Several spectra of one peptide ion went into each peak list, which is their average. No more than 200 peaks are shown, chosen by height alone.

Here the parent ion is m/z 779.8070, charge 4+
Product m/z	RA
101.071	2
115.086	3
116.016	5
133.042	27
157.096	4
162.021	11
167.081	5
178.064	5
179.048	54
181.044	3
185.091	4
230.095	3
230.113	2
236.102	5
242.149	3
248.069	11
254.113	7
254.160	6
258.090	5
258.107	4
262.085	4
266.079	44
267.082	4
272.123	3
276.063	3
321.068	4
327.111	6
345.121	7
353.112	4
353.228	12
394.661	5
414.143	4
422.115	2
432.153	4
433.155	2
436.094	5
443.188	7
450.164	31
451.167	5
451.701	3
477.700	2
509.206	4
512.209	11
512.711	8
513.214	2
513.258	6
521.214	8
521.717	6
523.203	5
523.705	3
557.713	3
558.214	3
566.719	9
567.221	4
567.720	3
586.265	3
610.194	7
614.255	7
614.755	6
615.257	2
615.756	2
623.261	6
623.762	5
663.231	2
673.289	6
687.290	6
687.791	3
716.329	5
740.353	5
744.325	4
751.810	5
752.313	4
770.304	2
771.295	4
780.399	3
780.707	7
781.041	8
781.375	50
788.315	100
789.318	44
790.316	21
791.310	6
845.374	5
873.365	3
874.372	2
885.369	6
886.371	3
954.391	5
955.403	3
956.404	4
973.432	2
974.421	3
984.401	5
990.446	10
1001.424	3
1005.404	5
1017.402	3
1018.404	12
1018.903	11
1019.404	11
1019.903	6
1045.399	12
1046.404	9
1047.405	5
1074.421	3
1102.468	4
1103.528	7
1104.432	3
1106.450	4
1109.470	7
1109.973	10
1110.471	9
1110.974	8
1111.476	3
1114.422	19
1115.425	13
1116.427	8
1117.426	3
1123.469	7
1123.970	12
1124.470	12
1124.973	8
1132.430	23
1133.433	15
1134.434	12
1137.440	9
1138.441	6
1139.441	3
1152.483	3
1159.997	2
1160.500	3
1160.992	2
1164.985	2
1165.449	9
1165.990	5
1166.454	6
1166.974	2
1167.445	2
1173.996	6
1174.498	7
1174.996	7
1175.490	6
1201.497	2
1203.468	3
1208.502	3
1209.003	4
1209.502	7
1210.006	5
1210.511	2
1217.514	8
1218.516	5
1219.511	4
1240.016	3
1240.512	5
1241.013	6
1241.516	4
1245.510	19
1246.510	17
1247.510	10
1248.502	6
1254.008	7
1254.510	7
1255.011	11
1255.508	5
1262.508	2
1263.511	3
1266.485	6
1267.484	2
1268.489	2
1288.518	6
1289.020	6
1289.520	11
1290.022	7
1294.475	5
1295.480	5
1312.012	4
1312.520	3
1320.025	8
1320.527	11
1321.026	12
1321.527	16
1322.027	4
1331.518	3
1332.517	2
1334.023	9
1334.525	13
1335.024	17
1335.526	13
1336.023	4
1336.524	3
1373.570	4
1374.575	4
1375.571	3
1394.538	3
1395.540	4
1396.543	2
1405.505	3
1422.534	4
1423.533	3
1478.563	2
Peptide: RPVC(+57.02)C(+57.02)DPC(+57.02)SLQEGC(+57.02)C(+57.02)RPITC(+57.02)C(+57.02)PSSC(+57.02)
Assignment confidence: 0.99
Could also be: none in contention
Modifications: carbamidomethylation on C4, carbamidomethylation on C5, carbamidomethylation on C8, carbamidomethylation on C14, carbamidomethylation on C15, carbamidomethylation on C20, carbamidomethylation on C21 and carbamidomethylation on C25
Calculated monoisotopic mass: 3115.1989 Da
Residues whose order the peaks leave open: R1-P2, G13-R16, P17-I18
Fragment ions: imm(Q) 101.071; imm(C(cam)) 133.042; internal PS-CO 157.096; internal PS-H2O 167.081; y1 179.048; internal PS 185.091; internal PC(+57.02)-CO 230.095; internal QE-CO 230.113; internal LQ 242.149; y2-H2O 248.069; internal PSS-H2O 254.113; b2 254.160; internal PC(+57.02) 258.090; internal QE 258.107; internal TC(+57.02) 262.085; y2 266.079; y2 isotope 267.082; internal PSS 272.123; internal C(+57.02)D 276.063; internal C(+57.02)C(+57.02) 321.068; internal PC(+57.02)S-H2O 327.111; internal PC(+57.02)S 345.121; y3 353.112; b3 353.228; b6 2+ 394.661; internal TC(+57.02)C(+57.02) 422.115; y4-H2O 432.153; y4-H2O isotope 433.155; internal C(+57.02)C(+57.02)D 436.094; b7 2+ 443.188; y4 450.164; y4 isotope 451.167; b4 513.258; b8 2+ 523.203; b8 2+ isotope 523.705; b9-H2O 2+ 557.713; b9-H2O 2+ isotope 558.214; b9 2+ 566.719; b9 2+ isotope 567.221; b9 2+ 2nd isotope 567.720; internal PC(+57.02)SLQ 586.265; y5 610.194; b10-H2O 2+ 614.255; b10-H2O 2+ isotope 614.755; b10-H2O 2+ 2nd isotope 615.257; b10-H2O 2+ 3rd isotope 615.756; b10 2+ 623.261; b10 2+ isotope 623.762; b5 673.289; b11 2+ 687.290; b11 2+ isotope 687.791; b12 2+ 751.810; b12 2+ isotope 752.313; b6-H2O 770.304; b6-NH3 771.295; b6 788.315; b6 isotope 789.318; b6 2nd isotope 790.316; b6 3rd isotope 791.310; b7 885.369; b7 isotope 886.371; a8 1017.402; b16 2+ 1018.404; b16 2+ isotope 1018.903; b16 2+ 2nd isotope 1019.404; b16 2+ 3rd isotope 1019.903; b8 1045.399; b8 isotope 1046.404; b8 2nd isotope 1047.405; a9 1104.432; b9-H2O 1114.422; b9-H2O isotope 1115.425; b9-H2O 2nd isotope 1116.427; b9-H2O 3rd isotope 1117.426; b18 2+ 1123.469; b18 2+ isotope 1123.970; b18 2+ 2nd isotope 1124.470; b18 2+ 3rd isotope 1124.973; b9 1132.430; b9 isotope 1133.433; b9 2nd isotope 1134.434; b19 2+ 1173.996; b19 2+ isotope 1174.498; b19 2+ 2nd isotope 1174.996; b19 2+ 3rd isotope 1175.490; a10 1217.514; a10 isotope 1218.516; a10 2nd isotope 1219.511; b10 1245.510; b10 isotope 1246.510; b10 2nd isotope 1247.510; b10 3rd isotope 1248.502; b20 2+ 1254.008; b20 2+ isotope 1254.510; b20 2+ 2nd isotope 1255.011; b20 2+ 3rd isotope 1255.508; b21 2+ 1334.023; b21 2+ isotope 1334.525; b21 2+ 2nd isotope 1335.024; b21 2+ 3rd isotope 1335.526; b11 1373.570; b11 isotope 1374.575; b11 2nd isotope 1375.571

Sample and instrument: Sample: Homo sapiens. Fragmentation used: HCD.